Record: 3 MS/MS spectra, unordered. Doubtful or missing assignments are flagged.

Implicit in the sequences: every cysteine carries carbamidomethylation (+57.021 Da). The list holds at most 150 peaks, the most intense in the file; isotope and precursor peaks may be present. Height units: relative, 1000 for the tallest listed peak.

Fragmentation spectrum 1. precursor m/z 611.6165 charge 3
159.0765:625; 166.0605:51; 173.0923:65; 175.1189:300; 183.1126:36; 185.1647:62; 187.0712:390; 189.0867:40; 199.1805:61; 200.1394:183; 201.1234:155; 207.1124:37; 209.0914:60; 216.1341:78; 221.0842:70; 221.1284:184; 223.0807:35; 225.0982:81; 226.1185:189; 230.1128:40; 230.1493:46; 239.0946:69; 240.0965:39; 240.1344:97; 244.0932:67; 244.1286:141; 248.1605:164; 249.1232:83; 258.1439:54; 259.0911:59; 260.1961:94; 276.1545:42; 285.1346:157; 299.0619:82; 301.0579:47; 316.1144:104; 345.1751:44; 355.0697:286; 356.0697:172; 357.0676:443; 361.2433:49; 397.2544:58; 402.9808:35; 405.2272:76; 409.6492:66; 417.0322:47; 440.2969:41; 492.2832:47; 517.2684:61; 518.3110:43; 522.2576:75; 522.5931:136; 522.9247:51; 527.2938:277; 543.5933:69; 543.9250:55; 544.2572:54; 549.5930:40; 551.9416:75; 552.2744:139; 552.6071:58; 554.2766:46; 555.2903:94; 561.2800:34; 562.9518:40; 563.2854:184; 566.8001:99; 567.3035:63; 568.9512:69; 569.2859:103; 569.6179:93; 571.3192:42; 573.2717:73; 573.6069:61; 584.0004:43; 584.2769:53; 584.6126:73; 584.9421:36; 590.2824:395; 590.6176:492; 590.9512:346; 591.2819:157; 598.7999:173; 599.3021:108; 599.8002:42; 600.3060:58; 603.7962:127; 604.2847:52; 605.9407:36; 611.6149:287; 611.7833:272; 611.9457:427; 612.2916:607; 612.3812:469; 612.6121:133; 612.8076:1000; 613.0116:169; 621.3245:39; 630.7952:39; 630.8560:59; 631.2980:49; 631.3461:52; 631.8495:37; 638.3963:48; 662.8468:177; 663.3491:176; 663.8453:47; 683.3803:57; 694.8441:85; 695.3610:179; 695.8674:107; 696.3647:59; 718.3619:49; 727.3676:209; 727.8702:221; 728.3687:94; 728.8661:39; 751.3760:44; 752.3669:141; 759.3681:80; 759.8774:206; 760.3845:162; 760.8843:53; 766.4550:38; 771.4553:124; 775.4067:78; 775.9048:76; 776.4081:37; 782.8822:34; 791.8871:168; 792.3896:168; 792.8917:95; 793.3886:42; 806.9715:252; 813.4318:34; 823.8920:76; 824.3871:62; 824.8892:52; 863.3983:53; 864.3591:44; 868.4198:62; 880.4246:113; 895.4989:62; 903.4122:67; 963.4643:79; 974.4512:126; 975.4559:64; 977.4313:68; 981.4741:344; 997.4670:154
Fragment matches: [(159.0765, "a2"), (175.1189, "y1"), (187.0712, "b2"), (316.1144, "b3"), (405.2272, "y3"), (518.3110, "y4"), (549.5930, "y12(3+)"), (573.2717, "y13(3+)"), (573.6069, "y13(3+) isotope"), (605.9407, "p-17(3+)"), (611.6149, "p(3+)"), (611.9457, "p(3+) isotope"), (630.7952, "y9(2+)"), (631.2980, "y9(2+) isotope"), (694.8441, "y10(2+)"), (759.3681, "y11(2+)"), (823.8920, "y12(2+)"), (824.3871, "y12(2+) isotope"), (824.8892, "y12(2+) 2nd isotope")]
Candidate peptides:
1. DAEEKYREM(diox)MIVMR (confidence 0.40)
2. DAEEKYREMM(diox)IVMR (confidence 0.35)

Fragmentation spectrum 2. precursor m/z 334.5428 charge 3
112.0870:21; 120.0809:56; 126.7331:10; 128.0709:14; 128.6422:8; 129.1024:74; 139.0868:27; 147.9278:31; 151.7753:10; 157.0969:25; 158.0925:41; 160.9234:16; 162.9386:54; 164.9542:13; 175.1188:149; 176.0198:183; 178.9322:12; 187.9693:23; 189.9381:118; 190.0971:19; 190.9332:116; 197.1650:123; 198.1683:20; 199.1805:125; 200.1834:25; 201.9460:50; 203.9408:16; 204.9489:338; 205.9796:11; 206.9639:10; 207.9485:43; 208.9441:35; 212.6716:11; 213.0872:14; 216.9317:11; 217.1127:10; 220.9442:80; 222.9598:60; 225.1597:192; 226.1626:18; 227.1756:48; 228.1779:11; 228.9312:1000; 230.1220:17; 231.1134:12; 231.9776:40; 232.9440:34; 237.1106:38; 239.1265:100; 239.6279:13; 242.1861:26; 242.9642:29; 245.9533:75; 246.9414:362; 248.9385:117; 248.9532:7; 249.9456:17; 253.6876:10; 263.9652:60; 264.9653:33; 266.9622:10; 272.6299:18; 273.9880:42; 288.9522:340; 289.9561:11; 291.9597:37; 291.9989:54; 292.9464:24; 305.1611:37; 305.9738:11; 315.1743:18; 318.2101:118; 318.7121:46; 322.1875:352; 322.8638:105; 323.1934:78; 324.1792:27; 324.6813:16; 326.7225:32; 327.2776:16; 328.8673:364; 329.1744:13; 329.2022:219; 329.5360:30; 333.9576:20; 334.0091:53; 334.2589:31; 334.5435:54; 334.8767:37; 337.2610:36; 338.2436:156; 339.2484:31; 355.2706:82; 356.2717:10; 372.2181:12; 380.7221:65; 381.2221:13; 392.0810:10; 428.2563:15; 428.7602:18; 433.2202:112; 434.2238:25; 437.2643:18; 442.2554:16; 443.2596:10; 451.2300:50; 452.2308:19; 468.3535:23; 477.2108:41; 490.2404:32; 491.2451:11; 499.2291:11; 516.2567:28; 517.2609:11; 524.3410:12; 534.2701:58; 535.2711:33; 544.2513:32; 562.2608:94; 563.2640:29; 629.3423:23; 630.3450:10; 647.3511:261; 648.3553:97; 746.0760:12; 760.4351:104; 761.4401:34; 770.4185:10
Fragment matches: [(112.0870, "R-17 immonium"), (120.0809, "F immonium"), (158.0925, "y1-17"), (175.1188, "y1"), (217.1127, "y3-18(2+)"), (225.1597, "b2-17"), (226.1626, "b2-17 isotope"), (242.1861, "b2"), (305.1611, "y2-17"), (315.1743, "y5-18(2+)"), (322.1875, "y2"), (323.1934, "y2 isotope"), (324.1792, "y5(2+)"), (324.6813, "y5(2+) isotope"), (327.2776, "a3"), (328.8673, "p-17(3+)"), (329.2022, "p-17(3+) isotope"), (329.5360, "p-17(3+) 2nd isotope"), (334.5435, "p(3+)"), (334.8767, "p(3+) isotope"), (337.2610, "b3-18"), (338.2436, "b3-17"), (339.2484, "b3-17 isotope"), (355.2706, "b3"), (356.2717, "b3 isotope"), (380.7221, "y6(2+)"), (381.2221, "y6(2+) isotope"), (428.2563, "y7-18(2+)"), (433.2202, "y3-18"), (434.2238, "y3-18 isotope"), (437.2643, "y7(2+)"), (451.2300, "y3"), (452.2308, "y3 isotope"), (468.3535, "b4"), (516.2567, "y4-18"), (517.2609, "y4-18 isotope"), (534.2701, "y4"), (535.2711, "y4 isotope"), (629.3423, "y5-18"), (630.3450, "y5-18 isotope"), (647.3511, "y5"), (648.3553, "y5 isotope"), (760.4351, "y6"), (761.4401, "y6 isotope")]
Candidate peptides:
1. KLLLT(-h2o)EFR (confidence 0.75)
2. KLLLTE(-h2o)FR (confidence 0.10)

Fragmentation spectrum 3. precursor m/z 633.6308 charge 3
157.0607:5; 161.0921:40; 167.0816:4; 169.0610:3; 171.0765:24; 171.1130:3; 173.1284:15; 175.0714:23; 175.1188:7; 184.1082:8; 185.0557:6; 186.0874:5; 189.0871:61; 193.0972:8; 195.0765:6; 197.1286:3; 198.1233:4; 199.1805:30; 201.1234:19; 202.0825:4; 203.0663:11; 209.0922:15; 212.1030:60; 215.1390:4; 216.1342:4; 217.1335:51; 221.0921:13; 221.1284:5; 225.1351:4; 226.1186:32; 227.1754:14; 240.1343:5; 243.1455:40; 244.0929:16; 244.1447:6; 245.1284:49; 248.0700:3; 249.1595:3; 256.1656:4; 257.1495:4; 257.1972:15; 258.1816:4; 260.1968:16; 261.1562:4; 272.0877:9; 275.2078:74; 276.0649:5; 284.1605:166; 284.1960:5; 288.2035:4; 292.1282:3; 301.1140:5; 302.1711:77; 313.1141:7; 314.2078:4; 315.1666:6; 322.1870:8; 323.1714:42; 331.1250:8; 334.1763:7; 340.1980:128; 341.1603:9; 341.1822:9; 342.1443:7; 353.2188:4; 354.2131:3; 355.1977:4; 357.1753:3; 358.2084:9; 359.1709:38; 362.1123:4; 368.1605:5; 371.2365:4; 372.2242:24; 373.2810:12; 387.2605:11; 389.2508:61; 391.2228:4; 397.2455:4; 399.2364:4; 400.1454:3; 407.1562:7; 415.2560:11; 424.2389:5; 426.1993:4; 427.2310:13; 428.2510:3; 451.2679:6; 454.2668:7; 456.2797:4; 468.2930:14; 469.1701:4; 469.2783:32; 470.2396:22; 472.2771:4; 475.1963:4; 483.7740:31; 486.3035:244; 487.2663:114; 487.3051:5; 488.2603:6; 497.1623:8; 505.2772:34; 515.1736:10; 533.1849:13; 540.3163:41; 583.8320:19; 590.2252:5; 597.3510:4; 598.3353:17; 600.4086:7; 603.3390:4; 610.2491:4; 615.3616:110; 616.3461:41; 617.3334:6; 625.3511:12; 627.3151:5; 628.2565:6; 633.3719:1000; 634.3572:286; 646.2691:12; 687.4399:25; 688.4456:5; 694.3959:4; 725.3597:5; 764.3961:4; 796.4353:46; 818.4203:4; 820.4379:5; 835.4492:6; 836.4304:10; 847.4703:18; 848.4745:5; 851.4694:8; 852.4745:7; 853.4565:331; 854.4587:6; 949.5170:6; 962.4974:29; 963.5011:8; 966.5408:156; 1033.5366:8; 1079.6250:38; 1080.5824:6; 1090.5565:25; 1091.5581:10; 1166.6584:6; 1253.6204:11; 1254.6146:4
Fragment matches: [(175.0714, "a2"), (185.0557, "b2-18"), (203.0663, "b2"), (260.1968, "y2"), (272.0877, "b3-18"), (373.2810, "y3"), (424.2389, "y7(2+)"), (515.1736, "b6-18"), (533.1849, "b6"), (600.4086, "y5"), (627.3151, "y11(2+)"), (628.2565, "b7-18"), (646.2691, "b7"), (687.4399, "y6"), (688.4456, "y6 isotope"), (847.4703, "y7"), (848.4745, "y7 isotope"), (962.4974, "y8"), (963.5011, "y8 isotope"), (1033.5366, "y9"), (1090.5565, "y10"), (1091.5581, "y10 isotope"), (1253.6204, "y11"), (1254.6146, "y11 isotope")]
Candidate peptides:
1. DSSN(deam)GAIYGADCSNILLK (confidence 0.85)

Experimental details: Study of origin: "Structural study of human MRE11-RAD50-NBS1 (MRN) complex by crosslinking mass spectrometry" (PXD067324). The sample comes from Homo sapiens. Protein digestion was performed with trypsin. Run on Orbitrap Exploris 480. These are deconvoluted peaks, so an ion of higher charge, the precursor included, can appear at its 1+ m/z.